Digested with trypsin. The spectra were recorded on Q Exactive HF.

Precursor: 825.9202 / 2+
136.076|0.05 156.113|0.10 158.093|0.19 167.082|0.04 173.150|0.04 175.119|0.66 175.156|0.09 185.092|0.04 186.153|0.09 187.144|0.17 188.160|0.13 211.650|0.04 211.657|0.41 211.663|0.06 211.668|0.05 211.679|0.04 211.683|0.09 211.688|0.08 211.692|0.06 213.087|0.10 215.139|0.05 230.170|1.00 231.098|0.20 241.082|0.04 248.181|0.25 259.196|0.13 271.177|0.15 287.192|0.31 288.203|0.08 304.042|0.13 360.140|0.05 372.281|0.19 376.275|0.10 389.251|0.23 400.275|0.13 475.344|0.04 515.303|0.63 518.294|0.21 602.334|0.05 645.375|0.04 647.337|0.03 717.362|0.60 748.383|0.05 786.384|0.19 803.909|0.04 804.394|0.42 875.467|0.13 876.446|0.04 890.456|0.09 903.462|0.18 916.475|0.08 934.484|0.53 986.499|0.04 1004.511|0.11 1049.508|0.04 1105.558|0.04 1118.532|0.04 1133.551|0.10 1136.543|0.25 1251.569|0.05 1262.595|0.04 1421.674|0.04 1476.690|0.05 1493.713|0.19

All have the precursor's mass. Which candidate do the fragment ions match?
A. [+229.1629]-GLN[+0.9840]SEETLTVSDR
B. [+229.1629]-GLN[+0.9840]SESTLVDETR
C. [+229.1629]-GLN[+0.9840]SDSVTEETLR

C ([+229.1629]-GLN[+0.9840]SDSVTEETLR).

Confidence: 99%
Identified fragments:
230.170,tag ion
175.119,y1
515.303,b3
717.362,b5
934.484,y8
804.394,b6
287.192,b1
1136.543,y10
389.251,y3
518.294,y4
231.098,internal-TE
372.281,a2
158.093,y1-NH3
786.384,b6-H2O
903.462,b7
187.144,internal-TL-CO
271.177,y2-NH3
400.275,b2
259.196,a1
875.467,a7
1004.511,b8
213.087,internal-TE-H2O
1133.551,b9
916.475,y8-H2O
288.203,y2
748.383,y6
215.139,internal-TL
1251.569,y11
360.140,internal-TEE
602.334,b4
1049.508,y9
1105.558,a9
986.499,b8-H2O
1262.595,b10
1118.532,y10-H2O
647.337,y5